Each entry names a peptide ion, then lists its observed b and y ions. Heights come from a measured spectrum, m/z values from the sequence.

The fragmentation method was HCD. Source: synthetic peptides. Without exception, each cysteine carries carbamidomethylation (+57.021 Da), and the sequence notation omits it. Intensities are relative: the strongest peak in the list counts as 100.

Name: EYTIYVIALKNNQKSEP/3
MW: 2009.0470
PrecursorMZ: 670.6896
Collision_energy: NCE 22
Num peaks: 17
116.071 8 y(1)
293.113 6 b(2)
394.161 4 b(3)
460.240 1 y(4)
472.743 4 y(8)²⁺
507.245 1 b(4)
529.285 4 y(9)²⁺
564.804 16 y(10)²⁺
588.299 1 y(5)
621.346 27 y(11)²⁺
670.308 88 b(5)
752.412 100 y(13)²⁺
808.954 16 y(14)²⁺
816.385 3 y(7)
859.478 30 y(15)²⁺
941.009 1 y(16)²⁺
947.999 2 b(16)²⁺

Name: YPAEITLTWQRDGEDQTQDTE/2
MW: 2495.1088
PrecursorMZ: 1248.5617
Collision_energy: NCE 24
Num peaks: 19
461.203 20 b(4)
574.287 35 b(5)
593.241 25 y(5)
675.335 23 b(6)
721.300 16 y(6)
788.419 31 b(7)
889.467 16 b(8)
1022.391 16 y(9)
1066.998 26 b(18)²⁺
1124.511 100 b(19)²⁺
1137.418 30 y(10)
1167.030 19 y(20)²⁺
1175.035 35 b(20)²⁺
1293.519 18 y(11)
1359.706 25 b(11)
1421.578 21 y(12)
1474.733 31 b(12)
1607.657 18 y(13)
1708.704 26 y(14)

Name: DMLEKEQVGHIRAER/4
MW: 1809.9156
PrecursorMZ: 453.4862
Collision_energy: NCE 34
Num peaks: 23
175.119 30 y(1)
247.075 29 b(2)
261.152 1 y(6)³⁺
266.154 2 y(4)²⁺
280.160 1 y(7)³⁺
304.162 1 y(2)
322.696 6 y(5)²⁺
360.159 2 b(3)
375.199 3 y(3)
391.225 11 y(6)²⁺
419.736 66 y(7)²⁺
441.581 70 y(11)³⁺
469.270 47 y(8)²⁺
484.595 27 y(12)³⁺
522.290 75 y(13)³⁺
531.300 1 y(4)
533.299 54 y(9)²⁺
565.970 4 y(14)³⁺
597.821 100 y(10)²⁺
644.384 1 y(5)
661.868 66 y(11)²⁺
726.389 23 y(12)²⁺
874.398 1 b(7)

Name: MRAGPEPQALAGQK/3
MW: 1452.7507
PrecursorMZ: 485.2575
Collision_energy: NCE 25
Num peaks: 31
147.113 5 y(1)
208.607 1 b(4)²⁺
257.134 11 b(5)²⁺
258.661 2 y(5)²⁺
275.171 1 y(2)
288.149 3 b(2)
294.179 1 y(6)²⁺
321.655 15 b(6)²⁺
332.193 8 y(3)
358.208 1 y(7)²⁺
359.186 1 b(3)
370.181 9 b(7)²⁺
403.230 22 y(4)
406.735 98 y(8)²⁺
416.207 14 b(4)
434.211 15 b(8)²⁺
469.729 14 b(9)²⁺
513.260 3 b(5)
516.314 25 y(5)
519.783 1 y(10)²⁺
526.271 3 b(10)²⁺
561.790 1 b(11)²⁺
583.812 1 y(12)²⁺
587.351 51 y(6)
642.303 100 b(6)
661.862 1 y(13)²⁺
715.410 12 y(7)
739.356 2 b(7)
812.462 21 y(8)
867.414 4 b(8)
938.451 4 b(9)